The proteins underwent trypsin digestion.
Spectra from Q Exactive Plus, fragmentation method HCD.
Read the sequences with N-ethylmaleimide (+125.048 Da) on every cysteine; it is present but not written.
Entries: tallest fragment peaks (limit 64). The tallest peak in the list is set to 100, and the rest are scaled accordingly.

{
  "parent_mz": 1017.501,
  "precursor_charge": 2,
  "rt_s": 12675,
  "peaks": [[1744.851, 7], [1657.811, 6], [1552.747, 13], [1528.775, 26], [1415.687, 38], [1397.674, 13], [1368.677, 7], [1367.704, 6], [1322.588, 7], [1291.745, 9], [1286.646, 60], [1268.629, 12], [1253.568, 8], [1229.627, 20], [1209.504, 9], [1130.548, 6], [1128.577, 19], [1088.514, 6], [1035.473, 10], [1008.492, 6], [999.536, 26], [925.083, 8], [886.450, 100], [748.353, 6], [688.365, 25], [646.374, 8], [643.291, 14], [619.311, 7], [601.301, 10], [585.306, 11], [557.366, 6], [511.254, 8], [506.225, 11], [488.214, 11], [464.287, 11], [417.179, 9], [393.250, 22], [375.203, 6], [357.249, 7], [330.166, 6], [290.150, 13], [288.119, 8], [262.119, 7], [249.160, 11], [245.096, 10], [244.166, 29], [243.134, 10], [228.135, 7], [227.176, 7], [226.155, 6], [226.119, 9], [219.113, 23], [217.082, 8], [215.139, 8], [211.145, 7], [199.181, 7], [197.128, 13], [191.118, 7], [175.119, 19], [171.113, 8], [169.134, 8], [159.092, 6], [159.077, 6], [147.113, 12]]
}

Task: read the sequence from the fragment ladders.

The neutral mass of the precursor (m/z 1017.501, 2+) is 2032.987 Da.

y ions, from the C-terminus, starting at water plus a proton (19.018):
y1 147.113: +128.095 = K
y2 244.166: +97.053 = P
y3 357.249: +113.083 = L/I
y4 585.306: +228.057 = C(+125.05)
y? 886.450: +301.144 = residues left unassigned
y? 999.536: +113.086 = L/I
y? 1128.577: +129.041 = E
y? 1229.627: +101.050 = T
y? 1286.646: +57.019 = G
y? 1415.687: +129.041 = E
y? 1528.775: +113.088 = L/I
y? 1657.811: +129.036 = E
y? 1744.851: +87.040 = S
From the final y ion to the whole peptide (MH+): 289.14 = residues left unassigned

b ions, from the N-terminus, starting at a proton (1.007):
b2 219.113: +218.106 = possibly A + F
b3 290.150: +71.037 = A
b5 506.225: +216.075 = possibly D + T, or E + S
b6 619.311: +113.086 = L/I
b7 748.353: +129.042 = E
b? 1035.473: +287.120 = possibly T + W

Result: {218.106}ASELEGTEL{301.144}CLPK, incomplete where a mass is shown. I and L are not distinguished.

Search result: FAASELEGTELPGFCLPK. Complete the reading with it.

FA accounts for the 218.106 gap (calc. 218.106).
PGF accounts for the 301.144 gap (calc. 301.143).
The peptide's calculated mass is 2032.982 Da.

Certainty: 99%
Marked peaks:
* 886.450 = y7
* 1286.646 = y11
* 1415.687 = y12
* 244.166 = y2
* 999.536 = y8
* 1528.775 = y13
* 219.113 = b2
* 1229.627 = y10
* 1128.577 = y9
* 643.291 = internal PGFCL
* 290.150 = b3
* 1397.674 = y12-H2O
* 1268.629 = y11-H2O
* 147.113 = y1
* 506.225 = b5
* 585.306 = y4
* 488.214 = b5-H2O
* 243.134 = internal EL
* 1035.473 = b10
* 601.301 = b6-H2O
* 215.139 = internal EL-CO
* 288.119 = internal ASE
* 217.082 = internal SE
* 1744.851 = y15
* 211.145 = internal LP
* 191.118 = a2
* 357.249 = y3
* 619.311 = b6
* 330.166 = internal SEL
* 226.155 = y2-H2O
* 1008.492 = prec-H2O++
* 748.353 = b7
* 1130.548 = b11-H2O
* 1657.811 = y14
* 159.077 = internal AS